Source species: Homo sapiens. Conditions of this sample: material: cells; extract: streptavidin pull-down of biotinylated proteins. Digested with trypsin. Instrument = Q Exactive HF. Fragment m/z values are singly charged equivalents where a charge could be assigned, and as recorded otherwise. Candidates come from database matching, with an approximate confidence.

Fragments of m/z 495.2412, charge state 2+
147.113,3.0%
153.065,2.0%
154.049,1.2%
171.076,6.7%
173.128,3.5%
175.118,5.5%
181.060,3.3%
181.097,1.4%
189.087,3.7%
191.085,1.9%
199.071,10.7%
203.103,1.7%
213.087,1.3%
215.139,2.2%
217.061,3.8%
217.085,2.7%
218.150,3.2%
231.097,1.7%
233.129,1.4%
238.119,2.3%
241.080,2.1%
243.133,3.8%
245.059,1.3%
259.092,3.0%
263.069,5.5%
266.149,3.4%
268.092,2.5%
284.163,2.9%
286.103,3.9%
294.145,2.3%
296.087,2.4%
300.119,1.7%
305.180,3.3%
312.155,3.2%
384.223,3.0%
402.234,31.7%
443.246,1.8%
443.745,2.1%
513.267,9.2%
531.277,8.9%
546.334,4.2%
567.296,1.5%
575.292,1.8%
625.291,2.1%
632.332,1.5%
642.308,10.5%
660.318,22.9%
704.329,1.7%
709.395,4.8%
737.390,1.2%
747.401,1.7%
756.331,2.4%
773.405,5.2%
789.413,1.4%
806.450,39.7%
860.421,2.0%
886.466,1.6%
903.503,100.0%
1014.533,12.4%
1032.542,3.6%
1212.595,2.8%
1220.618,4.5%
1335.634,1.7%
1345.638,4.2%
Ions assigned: 147.11 y1 +K, 218.15 y2 +A, 305.18 y3 +S, 402.23 y4 +P, 531.28 y5 +E, 660.32 y6 +E, 773.41 y7 +I, 217.09 b2 +ES, 384.22 y4-H2O, 513.27 y5-H2O, 642.31 y6-H2O, 199.07 b2-H2O, 312.16 b3-H2O, 189.09 a2
Rank 1: ESIEEPSAK
ID confidence: confident
Could also be: none in contention
Modifications: none
Molecular formula: C41H68N10O18
Monoisotopic mass: 988.4713 Da
Explained intensity: 31%
Cleavages seen: 7 of 8
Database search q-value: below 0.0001